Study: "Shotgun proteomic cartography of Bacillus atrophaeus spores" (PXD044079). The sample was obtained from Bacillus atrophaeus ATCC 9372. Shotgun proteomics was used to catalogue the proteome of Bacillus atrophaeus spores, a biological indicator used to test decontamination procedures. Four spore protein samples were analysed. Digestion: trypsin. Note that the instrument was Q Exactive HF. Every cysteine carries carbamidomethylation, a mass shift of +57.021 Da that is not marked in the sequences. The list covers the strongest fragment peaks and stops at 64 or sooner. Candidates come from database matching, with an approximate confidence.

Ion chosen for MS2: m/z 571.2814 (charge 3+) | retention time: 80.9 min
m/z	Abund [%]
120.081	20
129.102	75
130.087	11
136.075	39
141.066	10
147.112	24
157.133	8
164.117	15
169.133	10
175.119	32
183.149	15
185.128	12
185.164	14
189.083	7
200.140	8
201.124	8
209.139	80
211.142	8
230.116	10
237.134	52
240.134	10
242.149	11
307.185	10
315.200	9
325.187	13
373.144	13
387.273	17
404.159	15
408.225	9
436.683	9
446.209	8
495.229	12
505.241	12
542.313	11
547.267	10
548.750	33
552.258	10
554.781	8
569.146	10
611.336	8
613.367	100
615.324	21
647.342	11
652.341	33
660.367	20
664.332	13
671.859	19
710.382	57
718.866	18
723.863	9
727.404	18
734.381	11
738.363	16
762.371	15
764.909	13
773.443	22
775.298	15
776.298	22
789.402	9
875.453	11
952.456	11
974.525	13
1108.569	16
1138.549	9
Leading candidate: HVLSVGEPLNPEVIR plus an iron(III) ion in place of three protons (+52.911 Da), site not determined
Conf.: 90%
Protein match: acetate--CoA ligase (BATR1942_12650, A0ABM5M020) | Residues: 328-342 | Taxon: Bacillus atrophaeus | Neutral mass: 1710.822 Da
Peaks accounted for: y1 175.119 | y3 387.273 | y5 613.367 | y5 2+ 307.185 | y6 727.404 | y13 2+ 738.363 | b2 237.134 | b7 775.298 | b8 2+ 436.683 | y6-NH3 710.382 | a2 209.139 | PLN internal 325.187